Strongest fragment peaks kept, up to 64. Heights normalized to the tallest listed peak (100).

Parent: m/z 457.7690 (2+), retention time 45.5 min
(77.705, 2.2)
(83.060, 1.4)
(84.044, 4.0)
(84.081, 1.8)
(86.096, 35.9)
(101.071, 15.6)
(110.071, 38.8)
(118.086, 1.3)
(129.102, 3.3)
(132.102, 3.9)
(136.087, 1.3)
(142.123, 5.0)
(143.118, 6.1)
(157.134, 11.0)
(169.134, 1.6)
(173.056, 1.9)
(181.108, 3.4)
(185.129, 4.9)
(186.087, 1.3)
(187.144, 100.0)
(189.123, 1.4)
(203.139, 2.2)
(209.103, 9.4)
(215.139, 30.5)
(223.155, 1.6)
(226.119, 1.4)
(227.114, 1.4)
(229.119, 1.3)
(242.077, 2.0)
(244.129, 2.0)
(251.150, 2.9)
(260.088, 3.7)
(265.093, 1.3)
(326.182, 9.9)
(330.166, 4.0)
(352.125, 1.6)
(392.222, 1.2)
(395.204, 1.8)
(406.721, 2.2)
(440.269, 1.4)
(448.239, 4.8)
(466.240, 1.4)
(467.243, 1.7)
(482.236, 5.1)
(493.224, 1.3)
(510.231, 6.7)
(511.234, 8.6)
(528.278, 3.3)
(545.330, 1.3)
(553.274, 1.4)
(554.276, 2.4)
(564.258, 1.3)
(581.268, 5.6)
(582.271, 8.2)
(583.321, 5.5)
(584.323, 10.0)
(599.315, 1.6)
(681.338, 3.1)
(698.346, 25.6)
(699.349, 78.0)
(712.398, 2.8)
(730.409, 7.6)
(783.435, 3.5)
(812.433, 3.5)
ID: ALGQDKVAL (very likely)
Modifications: none; Precursor mass error: +0.2 ppm; Cleavages seen: 4 of 8; Protein match: Centrosomal protein of 97 kDa (CEP97, Q8IW35); Protein positions: 547-555; Organism: Homo sapiens
Matched peaks:
(77.705, 2.2) (n/a)
(83.060, 1.4) (n/a)
(84.044, 4.0) (Q-NH3 immonium)
(84.081, 1.8) (K-NH3 immonium)
(86.096, 35.9) (L/I immonium)
(101.071, 15.6) (Q immonium)
(110.071, 38.8) (n/a)
(118.086, 1.3) (n/a)
(129.102, 3.3) (n/a)
(132.102, 3.9) (y1)
(136.087, 1.3) (n/a)
(142.123, 5.0) (n/a)
(143.118, 6.1) (n/a)
(157.134, 11.0) (a2)
(169.134, 1.6) (n/a)
(173.056, 1.9) (n/a)
(181.108, 3.4) (n/a)
(185.129, 4.9) (b2)
(186.087, 1.3) (n/a)
(187.144, 100.0) (n/a)
(189.123, 1.4) (n/a)
(203.139, 2.2) (y2)
(209.103, 9.4) (n/a)
(215.139, 30.5) (n/a)
(223.155, 1.6) (n/a)
(226.119, 1.4) (n/a)
(227.114, 1.4) (n/a)
(229.119, 1.3) (n/a)
(242.077, 2.0) (n/a)
(244.129, 2.0) (n/a)
(251.150, 2.9) (n/a)
(260.088, 3.7) (n/a)
(265.093, 1.3) (n/a)
(326.182, 9.9) (n/a)
(330.166, 4.0) (n/a)
(352.125, 1.6) (n/a)
(392.222, 1.2) (b8^2)
(395.204, 1.8) (n/a)
(406.721, 2.2) (n/a)
(440.269, 1.4) (n/a)
(448.239, 4.8) (n/a)
(466.240, 1.4) (n/a)
(467.243, 1.7) (n/a)
(482.236, 5.1) (n/a)
(493.224, 1.3) (n/a)
(510.231, 6.7) (n/a)
(511.234, 8.6) (n/a)
(528.278, 3.3) (n/a)
(545.330, 1.3) (y5)
(553.274, 1.4) (n/a)
(554.276, 2.4) (n/a)
(564.258, 1.3) (n/a)
(581.268, 5.6) (n/a)
(582.271, 8.2) (n/a)
(583.321, 5.5) (n/a)
(584.323, 10.0) (n/a)
(599.315, 1.6) (n/a)
(681.338, 3.1) (n/a)
(698.346, 25.6) (n/a)
(699.349, 78.0) (n/a)
(712.398, 2.8) (b7)
(730.409, 7.6) (y7)
(783.435, 3.5) (b8)
(812.433, 3.5) (n/a)
Further peaks fit a co-eluting peptide: TLDGSLHAV (2+), giving 118.086 [y1]; 189.123 [y2]; 215.139 [b2]; 326.182 [y3]; 330.166 [b3]; 583.321 [y6]; 698.346 [y7]

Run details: The sample derives from Homo sapiens. The sample: run type: fraction series; strain: SK-N-MC expressing HLA-A*02:01; material: cells; health: Ewing sarcoma; treatment: interferon gamma; dose: 100 IU/mL; time: 24 h; extract: HLA class I peptides (bb7.2 immunoprecipitation); fraction: 6. These are peptides measured without any protease digest. Instrument = Orbitrap Fusion; fragmentation = HCD.